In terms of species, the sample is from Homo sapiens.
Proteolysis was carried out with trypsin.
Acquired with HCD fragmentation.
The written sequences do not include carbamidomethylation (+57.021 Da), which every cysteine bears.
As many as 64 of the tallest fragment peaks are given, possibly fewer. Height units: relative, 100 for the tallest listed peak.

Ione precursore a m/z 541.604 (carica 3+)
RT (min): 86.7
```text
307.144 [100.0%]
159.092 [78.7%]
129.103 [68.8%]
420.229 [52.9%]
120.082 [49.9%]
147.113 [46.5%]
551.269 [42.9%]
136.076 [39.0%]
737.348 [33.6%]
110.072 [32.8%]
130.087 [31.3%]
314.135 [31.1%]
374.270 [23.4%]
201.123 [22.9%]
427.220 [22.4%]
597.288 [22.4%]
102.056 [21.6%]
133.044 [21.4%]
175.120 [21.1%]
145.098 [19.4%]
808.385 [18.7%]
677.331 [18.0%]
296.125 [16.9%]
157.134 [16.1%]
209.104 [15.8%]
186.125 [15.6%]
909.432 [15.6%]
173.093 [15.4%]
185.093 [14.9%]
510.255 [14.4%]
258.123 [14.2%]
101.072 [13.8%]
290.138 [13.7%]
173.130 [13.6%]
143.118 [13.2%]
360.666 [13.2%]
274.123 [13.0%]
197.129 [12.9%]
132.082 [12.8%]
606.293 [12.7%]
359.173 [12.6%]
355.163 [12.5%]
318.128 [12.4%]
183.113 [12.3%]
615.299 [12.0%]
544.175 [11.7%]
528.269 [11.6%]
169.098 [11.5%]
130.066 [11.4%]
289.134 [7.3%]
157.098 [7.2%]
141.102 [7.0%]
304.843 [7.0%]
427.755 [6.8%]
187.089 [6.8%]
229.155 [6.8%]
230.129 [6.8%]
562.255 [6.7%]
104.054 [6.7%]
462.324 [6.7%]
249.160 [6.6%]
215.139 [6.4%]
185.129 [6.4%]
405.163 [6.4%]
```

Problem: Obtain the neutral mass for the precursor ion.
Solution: 1621.790 Da, obtained as 3 × (m/z − 1.00728).

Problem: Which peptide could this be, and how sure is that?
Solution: PSELTSVTAWMLCK (firm, 99%)

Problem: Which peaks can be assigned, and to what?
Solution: {"147.113": "y1", "307.144": "y2", "420.229": "y3", "551.269": "y4", "737.348": "y5", "808.385": "y6", "909.432": "y7", "185.093": "b2", "314.135": "b3", "427.220": "b4", "528.269": "b5", "615.299": "b6", "129.103": "y1-H2O", "130.087": "y1-NH3", "289.134": "y2-H2O", "360.666": "y5-NH3 2+", "296.125": "b3-H2O", "510.255": "b5-H2O", "597.288": "b6-H2O", "157.098": "a2", "145.098": "internal-TA-CO", "173.093": "internal-TA", "173.130": "internal-VT-CO", "183.113": "internal-VT-H2O", "197.129": "internal-LT-H2O", "201.123": "internal-VT", "215.139": "internal-LT", "230.129": "internal-AW-CO", "258.123": "internal-AW", "274.123": "internal-LC", "318.128": "internal-WM", "359.173": "internal-TAW", "405.163": "internal-MLC", "102.056": "imm(E)", "104.054": "imm(M)", "133.044": "imm(C(cam))", "159.092": "imm(W)"}

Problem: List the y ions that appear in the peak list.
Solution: y1, y2, y3, y4, y5, y6 and y7.

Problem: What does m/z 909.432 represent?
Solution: m/z 909.432 is due to y7, that is, the last 7 residues (TAWMLCK), charge 1+.

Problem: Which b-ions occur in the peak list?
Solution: b2, b3, b4, b5 and b6.

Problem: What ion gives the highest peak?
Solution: Ion: y2. m/z: 307.144. Corresponds to the last 2 residues (CK), charge 1+.